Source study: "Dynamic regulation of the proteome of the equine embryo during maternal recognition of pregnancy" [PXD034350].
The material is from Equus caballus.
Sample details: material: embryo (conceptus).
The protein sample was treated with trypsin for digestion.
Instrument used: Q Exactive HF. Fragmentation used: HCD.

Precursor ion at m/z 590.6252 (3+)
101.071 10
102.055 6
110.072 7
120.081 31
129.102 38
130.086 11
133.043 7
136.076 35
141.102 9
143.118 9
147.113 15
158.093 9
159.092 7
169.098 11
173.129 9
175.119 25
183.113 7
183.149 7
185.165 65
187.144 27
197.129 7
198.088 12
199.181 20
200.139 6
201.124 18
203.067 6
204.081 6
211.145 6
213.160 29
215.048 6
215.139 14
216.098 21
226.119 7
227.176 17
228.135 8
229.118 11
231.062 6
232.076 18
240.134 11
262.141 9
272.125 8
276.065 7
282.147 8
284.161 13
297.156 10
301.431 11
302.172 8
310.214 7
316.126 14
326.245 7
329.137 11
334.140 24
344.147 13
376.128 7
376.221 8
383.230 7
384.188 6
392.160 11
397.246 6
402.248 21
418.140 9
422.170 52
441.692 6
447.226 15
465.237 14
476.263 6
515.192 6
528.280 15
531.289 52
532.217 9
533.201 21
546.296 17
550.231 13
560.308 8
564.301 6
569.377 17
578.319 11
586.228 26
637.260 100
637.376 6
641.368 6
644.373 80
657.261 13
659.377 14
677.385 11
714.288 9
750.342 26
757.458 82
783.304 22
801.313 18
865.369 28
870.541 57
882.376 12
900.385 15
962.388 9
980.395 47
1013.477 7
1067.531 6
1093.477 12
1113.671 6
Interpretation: LVYSTLIDDLSQC[Carbamidomethyl]DK
Confidence: 99%
Modifications: carbamidomethylation on C13 | Calculated monoisotopic mass: 1768.8553 Da | Error: -0.9 ppm | Explained intensity: 38% | Residues the ladder does not order: L1-V2, S4-T5
Peak identities:
101.071: Imm-Q
129.102: y1-H2O
130.086: y1-NH3
133.043: Imm-C(cam)
136.076: Imm-Y
147.113: y1
185.165: a2
213.160: b2
262.141: y2
284.161: internal-STL-H2O
302.172: internal-STL
344.147: internal-IDD
376.128: internal-SQC[Carbamidomethyl]
376.221: b3
422.170: y3
532.217: y4-H2O
533.201: y4-NH3
546.296: b5-H2O
550.231: y4
564.301: b5
637.260: y5
659.377: b6-H2O
677.385: b6
750.342: y6
865.369: y7
962.388: y8-H2O
980.395: y8
1093.477: y9